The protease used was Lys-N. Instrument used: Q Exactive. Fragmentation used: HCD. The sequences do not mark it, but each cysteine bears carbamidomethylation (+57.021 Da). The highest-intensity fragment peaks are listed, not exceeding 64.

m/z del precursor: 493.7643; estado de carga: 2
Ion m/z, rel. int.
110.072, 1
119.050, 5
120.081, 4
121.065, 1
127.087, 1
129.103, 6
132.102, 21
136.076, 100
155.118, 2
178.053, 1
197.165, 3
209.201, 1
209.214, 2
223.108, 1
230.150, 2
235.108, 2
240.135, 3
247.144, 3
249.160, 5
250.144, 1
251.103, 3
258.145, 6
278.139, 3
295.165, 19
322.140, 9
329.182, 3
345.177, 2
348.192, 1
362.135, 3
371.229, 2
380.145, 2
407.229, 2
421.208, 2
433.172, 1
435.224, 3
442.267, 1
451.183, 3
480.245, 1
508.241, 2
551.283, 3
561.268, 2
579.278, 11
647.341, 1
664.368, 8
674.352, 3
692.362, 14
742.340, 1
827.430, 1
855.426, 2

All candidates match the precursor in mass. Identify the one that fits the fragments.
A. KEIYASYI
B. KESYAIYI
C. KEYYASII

Option B.

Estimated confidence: 0.99
Peaks accounted for:
m/z 132.102: y1
m/z 295.165: y2
m/z 258.145: b2
m/z 345.177: b3
m/z 508.241: b4
m/z 579.278: b5
m/z 692.362: b6
m/z 855.426: b7
m/z 240.135: b2-H2O
m/z 561.268: b5-H2O
m/z 674.352: b6-H2O
m/z 230.150: a2
m/z 480.245: a4
m/z 551.283: a5
m/z 664.368: a6
m/z 827.430: a7
m/z 223.108: internal SY-CO
m/z 235.108: internal YA
m/z 251.103: internal SY
m/z 322.140: internal SYA
m/z 348.192: internal YAI
m/z 362.135: internal ESY-H2O
m/z 380.145: internal ESY
m/z 435.224: internal SYAI
m/z 451.183: internal ESYA
m/z 136.076: immonium Y